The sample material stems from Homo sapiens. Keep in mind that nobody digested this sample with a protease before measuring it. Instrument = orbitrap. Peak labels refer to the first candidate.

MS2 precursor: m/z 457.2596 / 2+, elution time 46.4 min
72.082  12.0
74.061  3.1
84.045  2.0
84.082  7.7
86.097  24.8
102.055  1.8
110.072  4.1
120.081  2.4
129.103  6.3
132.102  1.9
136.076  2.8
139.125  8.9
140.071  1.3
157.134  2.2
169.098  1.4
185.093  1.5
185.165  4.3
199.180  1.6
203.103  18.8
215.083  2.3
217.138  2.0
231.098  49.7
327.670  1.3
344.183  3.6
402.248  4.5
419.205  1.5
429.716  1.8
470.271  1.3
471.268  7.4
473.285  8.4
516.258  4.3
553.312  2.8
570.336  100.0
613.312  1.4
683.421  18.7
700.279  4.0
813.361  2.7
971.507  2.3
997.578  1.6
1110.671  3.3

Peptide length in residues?
A total of 9 residues.

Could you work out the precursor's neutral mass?
Take the m/z, subtract 1.00728, multiply what remains by 2, and you get 912.505 Da.

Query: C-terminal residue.
It is valine (V).

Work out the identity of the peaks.
570.336 → y6
231.098 → b2
86.097 → L/I immonium
203.103 → a2
683.421 → y7
72.082 → V immonium
473.285 → y5
402.248 → y4
344.183 → b3
74.061 → a1
553.312 → y6-NH3
84.045 → E-H2O immonium
102.055 → E immonium
169.098 → internal-PA

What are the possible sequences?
{"TELPAGARV": "99%"}

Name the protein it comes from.
Adenine nucleotide translocase lysine N-methyltransferase (ANTKMT, Q9BQD7), residues 163 to 171.

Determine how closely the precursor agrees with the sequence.
The deviation from the calculated m/z of 457.2587 is +1.9 ppm.

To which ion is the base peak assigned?
That's y6 at m/z 570.336, in other words the last 6 residues (PAGARV), charge 1+.

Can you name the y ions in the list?
y4, y5, y6 and y7.